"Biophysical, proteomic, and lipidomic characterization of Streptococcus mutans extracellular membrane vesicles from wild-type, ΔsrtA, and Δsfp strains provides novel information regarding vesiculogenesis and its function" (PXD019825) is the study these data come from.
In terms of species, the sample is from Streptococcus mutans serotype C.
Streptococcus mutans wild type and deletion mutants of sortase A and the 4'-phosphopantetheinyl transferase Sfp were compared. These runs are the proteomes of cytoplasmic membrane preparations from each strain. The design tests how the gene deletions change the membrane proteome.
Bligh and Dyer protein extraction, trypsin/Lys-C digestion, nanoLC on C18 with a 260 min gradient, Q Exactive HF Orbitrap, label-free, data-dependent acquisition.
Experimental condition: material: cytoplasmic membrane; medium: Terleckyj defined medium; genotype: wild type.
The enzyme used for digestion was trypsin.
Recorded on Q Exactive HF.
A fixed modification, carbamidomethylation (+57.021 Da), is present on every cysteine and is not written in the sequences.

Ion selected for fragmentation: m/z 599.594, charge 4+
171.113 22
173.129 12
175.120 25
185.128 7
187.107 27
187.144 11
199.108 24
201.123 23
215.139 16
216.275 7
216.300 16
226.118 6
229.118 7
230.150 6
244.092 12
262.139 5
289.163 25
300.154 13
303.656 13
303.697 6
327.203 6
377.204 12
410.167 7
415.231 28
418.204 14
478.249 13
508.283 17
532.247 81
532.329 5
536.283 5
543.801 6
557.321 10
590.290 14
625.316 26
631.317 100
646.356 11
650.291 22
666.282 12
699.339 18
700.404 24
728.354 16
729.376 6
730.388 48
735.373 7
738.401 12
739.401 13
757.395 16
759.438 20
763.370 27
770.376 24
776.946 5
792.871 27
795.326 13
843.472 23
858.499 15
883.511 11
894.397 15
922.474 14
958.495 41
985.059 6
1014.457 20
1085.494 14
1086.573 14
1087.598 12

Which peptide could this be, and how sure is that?
  TPTKPKETILSIKDLVVNENR (confidence 99%)

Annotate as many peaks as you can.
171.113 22 a2
173.129 12 int(LS-CO)
175.120 25 y1
185.128 7 ?
187.107 27 ?
187.144 11 int(TI-CO)
199.108 24 b2
201.123 23 int(LS)
215.139 16 int(TI)
216.275 7 ?
216.300 16 ?
226.118 6 ?
229.118 7 int(DL)
230.150 6 int(TK)
244.092 12 int(NE)
262.139 5 ?
289.163 25 y2
300.154 13 b3
303.656 13 ?
303.697 6 ?
327.203 6 b6++
377.204 12 ?
410.167 7 ?
415.231 28 ?
418.204 14 y3
478.249 13 ?
508.283 17 b5-NH3
532.247 81 y4
532.329 5 ?
536.283 5 ?
543.801 6 y9++
557.321 10 ?
590.290 14 ?
625.316 26 ?
631.317 100 y5
646.356 11 ?
650.291 22 ?
666.282 12 ?
699.339 18 ?
700.404 24 y12++
728.354 16 ?
729.376 6 ?
730.388 48 y6
735.373 7 ?
738.401 12 ?
739.401 13 ?
757.395 16 ?
759.438 20 ?
763.370 27 ?
770.376 24 ?
776.946 5 b14++
792.871 27 ?
795.326 13 ?
843.472 23 y7
858.499 15 ?
883.511 11 ?
894.397 15 ?
922.474 14 ?
958.495 41 y8
985.059 6 ?
1014.457 20 ?
1085.494 14 ?
1086.573 14 ?
1087.598 12 ?